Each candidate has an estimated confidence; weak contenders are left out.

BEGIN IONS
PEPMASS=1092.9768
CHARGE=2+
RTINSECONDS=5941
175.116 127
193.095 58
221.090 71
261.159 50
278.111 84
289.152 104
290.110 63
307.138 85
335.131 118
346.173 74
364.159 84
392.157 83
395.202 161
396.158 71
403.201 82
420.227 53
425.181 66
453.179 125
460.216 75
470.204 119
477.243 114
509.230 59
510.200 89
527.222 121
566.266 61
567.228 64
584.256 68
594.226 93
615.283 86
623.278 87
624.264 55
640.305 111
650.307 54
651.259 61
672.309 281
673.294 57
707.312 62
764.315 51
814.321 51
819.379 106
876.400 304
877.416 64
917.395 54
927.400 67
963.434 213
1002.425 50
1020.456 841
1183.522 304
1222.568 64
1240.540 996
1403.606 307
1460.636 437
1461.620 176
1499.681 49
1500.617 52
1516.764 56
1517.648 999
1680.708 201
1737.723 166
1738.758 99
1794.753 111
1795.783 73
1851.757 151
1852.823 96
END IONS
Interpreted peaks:
175.12,y1 +R
395.20,y3 +GY
615.28,y5 +GY
672.31,y6 +G
819.38,y7 +F
876.40,y8 +G
963.43,y9 +S
1020.46,y10 +G
1183.52,y11 +Y
1240.54,y12 +G
1403.61,y13 +Y
1460.64,y14 +G
1517.65,y15 +G
1680.71,y16 +Y
1737.72,y17 +G
1794.75,y18 +G
1851.76,y19 +G
1002.43,b11
1500.62,y15-NH3
917.40,y19-H2O^2
707.31,b8-H2O
927.40,b10-H2O
193.10,int GY-CO
221.09,int GY
278.11,int GYG
425.18,int FGGY
What it could be: {"LGYGGGYGGYGYGSGFGGYGYR": "high, 99%"}
Modified residues: none
Calculated mass: 2183.9337 Da
Precursor error: +2.4 ppm
Intensity explained: 68%
Cleavages seen: 17 of 21
Neutral mass: 2183.939 Da
Residues whose order the peaks leave open: L1-Y3, G18-Y19, G20-Y21

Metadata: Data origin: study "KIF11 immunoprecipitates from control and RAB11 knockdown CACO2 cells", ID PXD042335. The analysed material came from Homo sapiens. Sample conditions: strain: Caco2; material: cell lysate immunoprecipitate. Protein digestion was performed with trypsin. Tandem mass spectra were obtained on Q Exactive HF by means of HCD fragmentation.